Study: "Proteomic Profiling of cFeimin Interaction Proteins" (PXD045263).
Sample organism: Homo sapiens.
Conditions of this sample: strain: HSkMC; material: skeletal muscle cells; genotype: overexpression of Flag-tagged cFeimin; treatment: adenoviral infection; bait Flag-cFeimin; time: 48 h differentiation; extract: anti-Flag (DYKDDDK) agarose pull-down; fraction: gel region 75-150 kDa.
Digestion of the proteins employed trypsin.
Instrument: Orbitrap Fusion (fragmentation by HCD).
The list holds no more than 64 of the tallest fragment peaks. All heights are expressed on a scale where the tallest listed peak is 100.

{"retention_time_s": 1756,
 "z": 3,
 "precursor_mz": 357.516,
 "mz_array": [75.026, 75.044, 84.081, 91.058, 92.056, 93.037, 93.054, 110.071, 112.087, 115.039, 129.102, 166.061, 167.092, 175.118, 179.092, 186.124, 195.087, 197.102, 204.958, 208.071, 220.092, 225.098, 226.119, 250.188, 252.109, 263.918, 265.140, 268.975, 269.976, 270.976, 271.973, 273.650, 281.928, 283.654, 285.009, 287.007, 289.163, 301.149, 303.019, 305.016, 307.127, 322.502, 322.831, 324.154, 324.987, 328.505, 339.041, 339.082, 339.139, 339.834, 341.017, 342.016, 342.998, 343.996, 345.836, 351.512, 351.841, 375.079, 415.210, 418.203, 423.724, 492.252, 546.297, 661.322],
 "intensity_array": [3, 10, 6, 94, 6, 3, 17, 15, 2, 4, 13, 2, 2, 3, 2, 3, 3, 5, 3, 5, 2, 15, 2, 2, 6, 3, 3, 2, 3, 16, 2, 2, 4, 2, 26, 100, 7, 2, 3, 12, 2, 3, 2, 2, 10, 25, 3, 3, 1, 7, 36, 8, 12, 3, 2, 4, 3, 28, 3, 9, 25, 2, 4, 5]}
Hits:
1) SHGKDKENR (prob. 99%)
Chemical formula: C42H71N17O16
Theoretical neutral mass: 1069.5265 Da
Explained intensity: 23%
Bond coverage: 7 of 8
Protein: Kinesin-like protein KIF11 (KIF11, P52732)
Location: 1017-1025
Peak assignments:
| m/z | ion |
|---|---|
| 84.081 | imm. K-NH3 |
| 110.071 | imm. H |
| 112.087 | imm. R-NH3 |
| 175.118 | y(1) |
| 197.102 | a(2) |
| 225.098 | b(2) |
| 265.140 | y(4)-NH3 2+ |
| 273.650 | y(4) 2+ |
| 289.163 | y(2) |
| 328.505 | y(8) 3+ |
| 351.512 | prec-H2O 3+ |
| 351.841 | prec-NH3 3+ |
| 415.210 | y(7)-NH3 2+ |
| 418.203 | y(3) |
| 423.724 | y(7) 2+ |
| 492.252 | y(8) 2+ |
| 546.297 | y(4) |
| 661.322 | y(5) |